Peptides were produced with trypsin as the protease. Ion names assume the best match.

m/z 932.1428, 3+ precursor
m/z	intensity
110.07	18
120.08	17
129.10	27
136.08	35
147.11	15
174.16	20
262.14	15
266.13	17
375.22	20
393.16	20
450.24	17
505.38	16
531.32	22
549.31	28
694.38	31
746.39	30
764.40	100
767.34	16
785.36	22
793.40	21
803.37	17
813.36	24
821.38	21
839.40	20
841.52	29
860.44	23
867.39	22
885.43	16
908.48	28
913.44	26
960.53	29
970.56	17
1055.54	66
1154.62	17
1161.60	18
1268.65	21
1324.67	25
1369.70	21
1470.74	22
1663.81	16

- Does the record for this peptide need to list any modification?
  No, nothing to report.

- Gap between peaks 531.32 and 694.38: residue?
  Spacing 163.06 -> tyrosine (Y), residue mass 163.06.

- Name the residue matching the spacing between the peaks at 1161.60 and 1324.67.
  The peaks are 163.07 apart, matching tyrosine (Y) with residue mass 163.06.

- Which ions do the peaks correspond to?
  147.11 [y1 +K], 262.14 [y2 +D], 375.22 [y3 +I], 531.32 [y5 +GV], 694.38 [y6 +Y], 908.48 [y8 +DV], 1055.54 [y9 +F], 1154.62 [y10 +V], 1268.65 [y11 +N], 1369.70 [y12 +T], 1470.74 [y13 +T], 266.13 [b2 +HQ], 450.24 [b4 +LA], 549.31 [b5 +V], 764.40 [b7 +TN], 960.53 [b9 +PV], 1161.60 [b11 +SN], 1324.67 [b12 +Y], 746.39 [b7-H2O], 110.07 [imm(H)], 120.08 [imm(F)], 136.08 [imm(Y)]

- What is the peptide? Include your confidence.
  HQLAVTNPVSNYTTNVFDVYGVIDK, probability 0.99

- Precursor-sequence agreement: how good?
  Referenced to the computed m/z of 932.1397, the error is +3.3 ppm.

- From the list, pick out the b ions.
  b2, b4, b5, b7, b9, b11 and b12.

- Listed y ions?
  y1, y2, y3, y5, y6, y8, y9, y10, y11, y12 and y13.

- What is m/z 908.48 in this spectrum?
  That peak, m/z 908.48, is y8: the last 8 residues (DVYGVIDK), charge 1+.